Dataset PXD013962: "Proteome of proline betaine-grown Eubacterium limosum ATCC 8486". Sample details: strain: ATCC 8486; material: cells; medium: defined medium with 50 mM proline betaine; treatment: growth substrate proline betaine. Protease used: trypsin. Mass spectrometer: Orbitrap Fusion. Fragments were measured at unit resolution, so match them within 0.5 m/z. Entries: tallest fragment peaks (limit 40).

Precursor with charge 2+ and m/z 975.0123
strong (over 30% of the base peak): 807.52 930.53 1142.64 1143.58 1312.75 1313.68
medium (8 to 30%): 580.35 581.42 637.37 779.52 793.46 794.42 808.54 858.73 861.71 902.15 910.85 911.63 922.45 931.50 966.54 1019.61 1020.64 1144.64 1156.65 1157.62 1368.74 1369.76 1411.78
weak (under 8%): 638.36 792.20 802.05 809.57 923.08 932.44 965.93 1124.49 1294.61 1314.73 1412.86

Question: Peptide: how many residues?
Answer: 17 amino acid residues.

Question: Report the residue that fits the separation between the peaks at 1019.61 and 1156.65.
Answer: Here the gap is 137.04, a match for histidine (H) with its residue mass of 137.06.

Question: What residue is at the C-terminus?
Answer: The residue is lysine (K).

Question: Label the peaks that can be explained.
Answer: 581.42 -> y5, 793.46 -> y7, 930.53 -> y8, 1142.64 -> y10, 1312.75 -> y12, 1411.78 -> y13, 861.71 -> y15^2+, 637.37 -> b5, 807.52 -> b7, 1019.61 -> b9, 1156.65 -> b10, 1368.74 -> b12, 802.05 -> b14^2+, 858.73 -> b15^2+, 1124.49 -> y10-H2O, 1294.61 -> y12-H2O, 779.52 -> a7, 902.15 -> b16^2+ or y16-H2O^2+, 965.93 -> prec-H2O^2+, 638.36 -> b5 isotope, 794.42 -> y7 isotope, 808.54 -> b7 isotope, 931.50 -> y8 isotope, 1020.64 -> b9 isotope, 1143.58 -> y10 isotope, 1157.62 -> b10 isotope, 1313.68 -> y12 isotope, 1369.76 -> b12 isotope, 1412.86 -> y13 isotope

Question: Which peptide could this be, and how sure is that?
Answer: KVFYVGLPDHPDYALSK
Match probability: 0.99
Other possibilities: none in contention